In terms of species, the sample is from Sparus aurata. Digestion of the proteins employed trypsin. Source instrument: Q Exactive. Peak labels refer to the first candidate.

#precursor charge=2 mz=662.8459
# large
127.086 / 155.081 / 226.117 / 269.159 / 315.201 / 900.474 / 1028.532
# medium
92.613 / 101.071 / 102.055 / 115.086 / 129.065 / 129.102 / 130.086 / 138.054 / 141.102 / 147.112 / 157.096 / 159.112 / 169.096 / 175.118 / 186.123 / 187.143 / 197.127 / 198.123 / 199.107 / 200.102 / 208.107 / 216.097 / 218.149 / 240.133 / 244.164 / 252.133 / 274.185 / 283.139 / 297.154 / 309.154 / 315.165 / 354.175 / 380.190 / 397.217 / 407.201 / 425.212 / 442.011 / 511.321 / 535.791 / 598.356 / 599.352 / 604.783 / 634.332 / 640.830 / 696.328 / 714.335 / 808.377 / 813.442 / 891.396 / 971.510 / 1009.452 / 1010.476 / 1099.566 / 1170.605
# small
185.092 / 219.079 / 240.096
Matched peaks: {"147.11": "y1+", "218.15": "y2+", "315.20": "y3+", "511.32": "y5+", "598.36": "y6+", "813.44": "y8+", "900.47": "y9+", "971.51": "y10+", "1028.53": "y11+", "1099.57": "y12+", "1170.61": "y13+", "634.33": "y14++", "155.08": "b2+", "226.12": "b3+", "297.15": "b4+", "354.18": "b5+", "425.21": "b6+", "1010.48": "b12+", "129.10": "y1-H2O+", "130.09": "y1-NH3+", "208.11": "b3-H2O+", "407.20": "b6-H2O+", "127.09": "a2+", "198.12": "a3+", "269.16": "a4+", "397.22": "a6+", "129.07": "int(AG)", "141.10": "int(PA-CO)", "157.10": "int(SP-CO)", "169.10": "int(PA)", "185.09": "int(SP)", "197.13": "int(PV)", "200.10": "int(AAG)", "216.10": "int(SQ)", "240.13": "int(PAA)", "101.07": "imm. Q"}
Peptide: GPAAGASSQSPVPAK (99%)
Mods: none
Formula: C56H93N17O20
Monoisotopic mass: 1323.6783 Da
Intensity explained: 79%
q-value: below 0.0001
Neutral mass: 1323.677 Da
Stretches of unproven order: S8-Q9, P11-V12